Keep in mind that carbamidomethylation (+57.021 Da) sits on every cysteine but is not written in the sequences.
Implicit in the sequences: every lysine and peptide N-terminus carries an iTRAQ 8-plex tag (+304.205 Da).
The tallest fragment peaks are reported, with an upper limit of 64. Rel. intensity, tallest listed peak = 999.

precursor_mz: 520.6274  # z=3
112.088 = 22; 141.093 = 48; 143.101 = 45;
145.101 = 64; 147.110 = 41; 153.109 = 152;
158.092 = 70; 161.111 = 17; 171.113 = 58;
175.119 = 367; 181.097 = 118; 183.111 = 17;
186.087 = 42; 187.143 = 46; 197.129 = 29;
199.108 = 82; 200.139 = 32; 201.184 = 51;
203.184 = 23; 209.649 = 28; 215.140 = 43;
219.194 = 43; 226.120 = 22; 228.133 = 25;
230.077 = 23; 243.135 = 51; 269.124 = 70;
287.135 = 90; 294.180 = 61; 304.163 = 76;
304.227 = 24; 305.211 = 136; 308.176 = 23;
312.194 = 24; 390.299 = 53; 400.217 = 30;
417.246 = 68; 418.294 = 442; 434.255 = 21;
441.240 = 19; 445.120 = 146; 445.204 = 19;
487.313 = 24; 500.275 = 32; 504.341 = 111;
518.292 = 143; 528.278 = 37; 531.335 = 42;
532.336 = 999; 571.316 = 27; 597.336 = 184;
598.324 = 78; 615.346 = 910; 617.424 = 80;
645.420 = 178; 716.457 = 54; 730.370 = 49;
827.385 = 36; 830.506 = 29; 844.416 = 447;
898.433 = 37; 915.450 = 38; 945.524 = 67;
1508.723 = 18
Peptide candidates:
  LNLANDPTIER (firm, 99%)
Mods: only the fixed ones
Elemental formula: C60[13C]7H114N19[15N]O22
Theoretical neutral mass: 1558.8622 Da
Intensity explained: 85%
Neutral mass: 1558.860 Da
Order taken from the database: none
Explained peaks: y1 at 175.119 | y2 at 304.163 | y3 at 417.246 | y4 at 518.292 | y5 at 615.346 | y5^2+ at 308.176 | y6 at 730.370 | y7 at 844.416 | y8 at 915.450 | b1 at 418.294 | b2 at 532.336 | b3 at 645.420 | b4 at 716.457 | b5 at 830.506 | b6 at 945.524 | y1-17 at 158.092 | y2-17 at 287.135 | y3-17 at 400.217 | y4-18 at 500.275 | y5-18 at 597.336 | y5-17 at 598.324 | y7-17 at 827.385 | y8-17 at 898.433 | a1 at 390.299 | a2 at 504.341 | a3 at 617.424 | int(PT-28) at 171.113 | int(PT-18) at 181.097 | int(AN) at 186.087 | int(TI-28) at 187.143 | int(TI-18) at 197.129 | int(PT) at 199.108 | int(NL-28) at 200.139 | int(TI) at 215.140 | int(NL) at 228.133 | int(ND) at 230.077 | int(IE) at 243.135 | int(PTI-18) at 294.180 | int(PTI) at 312.194 | int(PTIE) at 441.240 | immonium R-17 at 112.088 | cleaved tag at 305.211

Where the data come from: Sample source (organism): Rattus rattus. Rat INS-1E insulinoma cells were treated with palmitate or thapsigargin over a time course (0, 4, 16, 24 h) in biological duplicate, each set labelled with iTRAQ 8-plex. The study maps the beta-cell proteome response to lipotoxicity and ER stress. Sample conditions: material: INS-1E insulinoma cells; strain: INS-1E. Digestion: trypsin. Mass spectrometer LTQ Orbitrap Velos, fragmentation HCD.